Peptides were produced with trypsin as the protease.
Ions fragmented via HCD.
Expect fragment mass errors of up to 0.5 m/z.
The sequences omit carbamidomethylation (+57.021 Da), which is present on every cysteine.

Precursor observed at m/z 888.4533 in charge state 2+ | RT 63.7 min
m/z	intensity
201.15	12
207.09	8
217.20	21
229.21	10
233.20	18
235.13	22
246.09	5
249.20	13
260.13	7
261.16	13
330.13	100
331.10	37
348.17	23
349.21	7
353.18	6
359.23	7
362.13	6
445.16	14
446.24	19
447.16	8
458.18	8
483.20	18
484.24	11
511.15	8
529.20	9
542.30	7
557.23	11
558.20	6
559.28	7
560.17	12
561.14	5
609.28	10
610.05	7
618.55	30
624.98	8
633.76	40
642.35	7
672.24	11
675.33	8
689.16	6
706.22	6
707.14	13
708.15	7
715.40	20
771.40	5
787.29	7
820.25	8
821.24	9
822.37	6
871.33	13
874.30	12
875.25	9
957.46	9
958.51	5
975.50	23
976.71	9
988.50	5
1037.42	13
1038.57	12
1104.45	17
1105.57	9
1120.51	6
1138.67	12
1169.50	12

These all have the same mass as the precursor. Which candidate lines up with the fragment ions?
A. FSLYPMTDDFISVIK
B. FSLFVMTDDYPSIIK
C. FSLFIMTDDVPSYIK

Answer: A
b and y ions matched: 12 for A, 5 for B and 8 for C.

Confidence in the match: firm, 99%
Peak labels: y2 260.13, y3 359.23, y4 446.24, y5 559.28, y7 821.24, y9 1037.42, y11++ 633.76, y13++ 771.40, b2 235.13, b3 348.17, b4 511.15, y5-NH3 542.30, b2-H2O 217.20, b3-H2O 330.13, a2 207.09, a4 483.20